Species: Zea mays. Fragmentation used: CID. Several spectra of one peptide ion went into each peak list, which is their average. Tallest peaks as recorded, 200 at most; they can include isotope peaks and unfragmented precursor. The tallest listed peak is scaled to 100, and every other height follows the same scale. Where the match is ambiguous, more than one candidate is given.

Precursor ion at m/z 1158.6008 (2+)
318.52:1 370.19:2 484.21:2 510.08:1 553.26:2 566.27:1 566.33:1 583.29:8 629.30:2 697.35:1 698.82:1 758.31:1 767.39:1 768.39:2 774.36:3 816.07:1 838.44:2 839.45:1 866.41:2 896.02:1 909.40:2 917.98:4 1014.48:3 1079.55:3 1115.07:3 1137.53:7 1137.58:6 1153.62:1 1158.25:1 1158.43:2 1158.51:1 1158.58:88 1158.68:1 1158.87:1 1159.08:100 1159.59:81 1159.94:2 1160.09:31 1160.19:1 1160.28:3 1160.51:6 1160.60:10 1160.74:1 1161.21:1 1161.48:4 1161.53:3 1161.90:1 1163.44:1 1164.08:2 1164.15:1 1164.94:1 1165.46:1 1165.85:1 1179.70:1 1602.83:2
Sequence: SSTHAVLAAVNKPASELSSYQR [fairly high, 90%]
Mods: none
Formula: C99H162N30O34
Monoisotopic mass: 2315.1870 Da
Residues the ladder does not order: S2-A5, L7-A8, V10-K12, P13-S18, S19-R22
Fragment ions: 484.21 = b5, 553.26 = y4, 583.29 = b6, 767.39 = b8, 838.44 = b9, 839.45 = b9 M+1, 1115.07 = y21 2+, 1137.53 = y10, 1158.58 = precursor 2+, 1159.08 = precursor 2+ M+1, 1159.59 = precursor 2+ M+2, 1160.09 = precursor 2+ M+3